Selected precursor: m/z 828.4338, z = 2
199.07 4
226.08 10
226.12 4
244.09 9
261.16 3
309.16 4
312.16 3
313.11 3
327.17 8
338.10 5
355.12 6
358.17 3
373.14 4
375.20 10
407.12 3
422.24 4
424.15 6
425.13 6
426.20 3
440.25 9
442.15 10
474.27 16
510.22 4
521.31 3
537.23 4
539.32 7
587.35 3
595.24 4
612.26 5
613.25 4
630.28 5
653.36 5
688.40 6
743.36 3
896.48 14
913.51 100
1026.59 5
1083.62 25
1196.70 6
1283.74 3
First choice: ENESLGIPQTIVNNK
Conf.: 99%
Chemical formula: C70H118N20O26; Monoisotopic mass: 1654.8526 Da; Explained intensity: 86%; Backbone bonds with an ion: 11 of 14; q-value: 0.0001; Organism: Trichoplusia ni; Measured neutral mass: 1654.853 Da
Assigned peaks:
  226.08 b2-H2O
  226.12 PQ internal
  244.09 b2
  261.16 y2
  309.16 PQT-H2O internal
  327.17 PQT internal
  355.12 b3-H2O
  358.17 y3-NH3
  373.14 b3
  375.20 y3
  440.25 IPQT internal
  442.15 b4-H2O
  474.27 y4
  539.32 PQTIV internal
  587.35 y5
  612.26 b6-H2O
  613.25 b6-NH3
  630.28 b6
  653.36 PQTIVN internal
  688.40 y6
  743.36 b7
  896.48 y8-NH3
  913.51 y8
  1026.59 y9
  1083.62 y10
  1196.70 y11
  1283.74 y12

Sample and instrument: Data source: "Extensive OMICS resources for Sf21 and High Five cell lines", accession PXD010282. The study's record names Spodoptera frugiperda and Trichoplusia ni. Conditions of this sample: strain: High Five; material: cells; extract: tryptic peptides, high pH reversed-phase prefractionated; method: MaxQuant Andromeda peak list, HCD FTMS. Enzyme: trypsin. The software merged each recognised isotope cluster into one peak at charge 1.